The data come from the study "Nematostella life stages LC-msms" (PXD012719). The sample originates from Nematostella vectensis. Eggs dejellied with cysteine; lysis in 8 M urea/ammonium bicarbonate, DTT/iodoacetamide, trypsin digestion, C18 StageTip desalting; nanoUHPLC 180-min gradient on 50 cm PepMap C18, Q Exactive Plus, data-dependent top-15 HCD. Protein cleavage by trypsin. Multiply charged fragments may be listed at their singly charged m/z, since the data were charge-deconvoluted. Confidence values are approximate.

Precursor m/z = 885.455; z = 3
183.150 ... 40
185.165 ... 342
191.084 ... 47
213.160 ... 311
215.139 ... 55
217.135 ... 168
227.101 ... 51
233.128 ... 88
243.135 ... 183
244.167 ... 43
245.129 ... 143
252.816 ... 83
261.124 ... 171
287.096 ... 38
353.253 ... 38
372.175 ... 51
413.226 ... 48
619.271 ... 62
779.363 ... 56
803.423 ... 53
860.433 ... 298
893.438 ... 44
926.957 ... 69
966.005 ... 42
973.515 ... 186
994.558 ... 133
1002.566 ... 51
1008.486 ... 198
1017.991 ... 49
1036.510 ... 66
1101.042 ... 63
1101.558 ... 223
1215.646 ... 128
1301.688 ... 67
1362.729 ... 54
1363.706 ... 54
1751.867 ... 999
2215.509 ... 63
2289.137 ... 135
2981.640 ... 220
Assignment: LVLEEFATPEYFLEIGNYITHR
Match confidence: 90%
Other contenders: -
Modified residues: none
Formula: C125H184N28O36
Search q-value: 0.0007
Precursor neutral mass: 2653.343 Da
Order not fixed by the main ion series: L1-V2, L3-A7, P9-Y11, L13-E14, N17-I19, T20-R22
Labelled peaks: y(14) at 1751.867, a(2) at 185.165, b(2) at 213.160, y(7) at 860.433, y(8) at 973.515, internal LE at 243.135, y(10) at 1215.646, y(15) 2+ at 926.957, internal PEYFLE at 779.363, internal IT at 215.139, y(11) at 1362.729, y(6) at 803.423, internal PE at 227.101, internal LEE at 372.175, y(3) at 413.226